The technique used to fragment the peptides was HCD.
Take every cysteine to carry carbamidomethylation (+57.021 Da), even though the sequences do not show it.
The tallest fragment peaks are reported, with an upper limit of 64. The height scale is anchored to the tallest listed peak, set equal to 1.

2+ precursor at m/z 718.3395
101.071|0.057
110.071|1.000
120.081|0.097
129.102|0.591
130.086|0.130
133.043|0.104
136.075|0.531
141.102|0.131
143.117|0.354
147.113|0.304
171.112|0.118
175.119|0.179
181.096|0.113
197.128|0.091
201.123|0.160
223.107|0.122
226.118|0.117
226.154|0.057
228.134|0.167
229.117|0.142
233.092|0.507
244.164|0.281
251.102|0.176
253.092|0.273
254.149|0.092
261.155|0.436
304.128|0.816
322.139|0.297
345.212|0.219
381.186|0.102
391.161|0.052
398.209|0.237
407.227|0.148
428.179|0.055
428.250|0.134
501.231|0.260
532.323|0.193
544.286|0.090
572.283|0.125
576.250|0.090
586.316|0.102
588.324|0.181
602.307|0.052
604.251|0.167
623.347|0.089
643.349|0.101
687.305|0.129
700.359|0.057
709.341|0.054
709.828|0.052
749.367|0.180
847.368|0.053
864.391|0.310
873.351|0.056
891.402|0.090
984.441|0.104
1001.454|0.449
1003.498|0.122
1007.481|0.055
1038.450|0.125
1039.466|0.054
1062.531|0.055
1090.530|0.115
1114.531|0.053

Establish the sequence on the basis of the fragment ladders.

With m/z 718.3395 and charge 2+, the precursor has a neutral mass of 1434.664 Da.

Beginning at water plus a proton (19.018), read the y ions from the C-terminus:
y1 147.113: +128.095 = K
y2 261.155: +114.042 = N
y3 398.209: +137.054 = H
y5 602.307: +204.098 = a mass that would fit F + G
y6 749.367: +147.060 = F
y7 864.391: +115.024 = D
y8 1001.454: +137.063 = H
y9 1114.531: +113.077 = L/I
Gap from the last y ion to MH+: 321.14 = a gap, left open

From a start of one proton (1.007), the b ions read from the N-terminal end:
b2 251.102: +250.095 = a mass that would fit S + Y
b3 322.139: +71.037 = A
b5 572.283: +250.144 = a mass that would fit H + L/I
b6 687.305: +115.022 = D
b8 891.402: +204.097 = a mass that would fit F + G

Joining the ladders at b 891.402 and y 602.307: 57.03 = G
Joining the ladders at b 891.402 and y 398.209: 147.07 = F

From these steps alone: (250.095 Da)ALHDFGFHNK. Read L as L or I.

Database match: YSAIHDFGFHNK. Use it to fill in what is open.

The gap of 250.095 is YS, calculated 250.095.
Its calculated mass is 1434.668 Da, and the precursor gives 1434.664.

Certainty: 0.99
Fragment ions: 110.071: imm(H), 120.081: imm(F), 129.102: y1-H2O, 130.086: y1-NH3, 136.075: imm(Y), 147.113: y1, 223.107: a2, 233.092: b2-H2O, 251.102: b2, 253.092: int(HD), 261.155: y2, 304.128: b3-H2O, 322.139: b3, 381.186: y3-NH3, 398.209: y3, 501.231: y8++, 544.286: a5, 572.283: b5, 602.307: y5, 687.305: b6, 709.341: precursor-H2O++, 709.828: precursor-NH3++, 749.367: y6, 847.368: y7-NH3, 864.391: y7, 891.402: b8, 984.441: y8-NH3, 1001.454: y8, 1038.450: b9, 1114.531: y9